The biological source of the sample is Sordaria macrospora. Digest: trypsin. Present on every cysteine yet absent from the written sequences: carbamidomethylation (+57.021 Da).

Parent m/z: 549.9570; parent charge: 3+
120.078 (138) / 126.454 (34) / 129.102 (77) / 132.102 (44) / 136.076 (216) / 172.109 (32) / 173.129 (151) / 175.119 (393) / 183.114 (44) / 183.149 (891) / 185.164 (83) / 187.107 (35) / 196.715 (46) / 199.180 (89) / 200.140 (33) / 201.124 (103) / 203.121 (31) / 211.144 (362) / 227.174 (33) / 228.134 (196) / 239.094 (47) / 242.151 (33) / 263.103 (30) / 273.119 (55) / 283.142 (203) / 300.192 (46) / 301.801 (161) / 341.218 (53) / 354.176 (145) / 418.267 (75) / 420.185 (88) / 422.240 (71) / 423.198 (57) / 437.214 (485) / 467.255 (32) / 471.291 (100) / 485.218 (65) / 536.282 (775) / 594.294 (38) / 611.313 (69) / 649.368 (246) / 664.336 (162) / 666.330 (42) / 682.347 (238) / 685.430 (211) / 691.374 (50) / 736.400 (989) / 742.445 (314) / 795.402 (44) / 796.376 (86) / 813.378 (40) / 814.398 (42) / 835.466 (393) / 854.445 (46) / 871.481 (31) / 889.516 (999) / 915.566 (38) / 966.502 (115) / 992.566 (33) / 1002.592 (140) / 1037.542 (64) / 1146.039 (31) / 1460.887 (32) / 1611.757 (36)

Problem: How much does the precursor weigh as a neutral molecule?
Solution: First m/z − 1.00728, then × 3: 1646.849 Da.

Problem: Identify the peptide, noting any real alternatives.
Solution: INTPGQAMVSLVFDR (prob. 99%)

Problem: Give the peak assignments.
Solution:
- y6+, 736.400
- y4+, 536.282
- y3+, 437.214
- y7+, 835.466
- y1+, 175.119
- y5+, 649.368
- b7+, 682.347
- internal-PGQ, 283.142
- b2+, 228.134
- b7-H2O+, 664.336
- internal-SL-CO, 173.129
- internal-PGQA, 354.176
- imm F, 120.078
- y8+, 966.502
- internal-SL, 201.124
- y3-NH3+, 420.185
- b8-NH3+, 796.376
- b6+, 611.313
- internal-PGQAM, 485.218
- y9+, 1037.542
- y2-NH3+, 273.119
- internal-VSL, 300.192
- internal-SL-H2O, 183.114
- b8+, 813.378
- b6-NH3+, 594.294
- internal-VS, 187.107
- a2+, 200.140
- internal-FD, 263.103

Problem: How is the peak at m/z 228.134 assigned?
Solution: The peak at m/z 228.134 belongs to b2+, i.e. the first 2 residues (IN), charge 1+.

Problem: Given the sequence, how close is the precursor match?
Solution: The calculated m/z is 549.9556, so the error is +2.5 ppm.